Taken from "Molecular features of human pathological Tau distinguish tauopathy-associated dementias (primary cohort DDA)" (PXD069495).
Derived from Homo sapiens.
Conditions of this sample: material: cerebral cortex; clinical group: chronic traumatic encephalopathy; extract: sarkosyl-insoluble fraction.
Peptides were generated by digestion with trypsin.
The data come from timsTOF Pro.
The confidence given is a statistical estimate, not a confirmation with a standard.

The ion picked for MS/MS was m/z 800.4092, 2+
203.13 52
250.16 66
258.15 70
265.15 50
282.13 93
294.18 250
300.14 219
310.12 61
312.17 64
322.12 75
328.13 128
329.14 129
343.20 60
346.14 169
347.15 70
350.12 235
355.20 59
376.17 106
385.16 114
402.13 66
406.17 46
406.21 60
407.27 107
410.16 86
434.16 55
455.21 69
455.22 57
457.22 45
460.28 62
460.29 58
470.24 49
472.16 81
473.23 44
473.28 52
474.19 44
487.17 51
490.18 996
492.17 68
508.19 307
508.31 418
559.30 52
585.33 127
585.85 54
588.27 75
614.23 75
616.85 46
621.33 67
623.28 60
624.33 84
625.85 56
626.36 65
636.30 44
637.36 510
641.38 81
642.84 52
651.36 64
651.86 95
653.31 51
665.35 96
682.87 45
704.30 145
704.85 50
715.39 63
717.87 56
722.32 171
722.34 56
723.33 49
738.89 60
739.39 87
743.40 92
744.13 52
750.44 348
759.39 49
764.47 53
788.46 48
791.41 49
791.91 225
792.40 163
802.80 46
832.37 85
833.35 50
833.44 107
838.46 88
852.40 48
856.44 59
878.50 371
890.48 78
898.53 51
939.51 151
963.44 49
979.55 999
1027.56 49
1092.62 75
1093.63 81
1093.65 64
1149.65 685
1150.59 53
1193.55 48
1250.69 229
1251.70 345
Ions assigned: 294.18 (y2 +FK), 407.27 (y3 +L), 508.31 (y4 +T), 637.36 (y5 +E), 750.44 (y6 +I), 878.50 (y7 +Q), 979.55 (y8 +T), 1092.62 (y9 +L), 1149.65 (y10 +G), 1250.69 (y11 +T), 625.85 (y11²⁺), 350.12 (b2 +[Formyl]-FC[Propionamide]), 508.19 (b4 +TG), 722.32 (b6 +LT), 963.44 (b8 +QI), 1193.55 (b10 +ET), 616.85 (y11-H2O²⁺), 490.18 (b4-H2O), 704.30 (b6-H2O), 832.37 (b7-H2O), 833.35 (b7-NH3), 322.12 (a2), 791.41 (prec-H2O²⁺), 791.91 (prec-NH3²⁺), 343.20 (internal LTQ), 1093.63 (y9+i), 1251.70 (y11+i)
Likeliest peptide: [Formyl]-FC[Propionamide]TGLTQIETLFK
Assignment confidence: 90%
Modifications: formylation on the N-terminus and propionamide on C2
Molecular formula: C73H114N16O22S
Source protein: Creatine kinase B-type (CKB, P12277)
Observed mass: 1598.804 Da
Residues the ladder does not order: F1-C2, F12-K13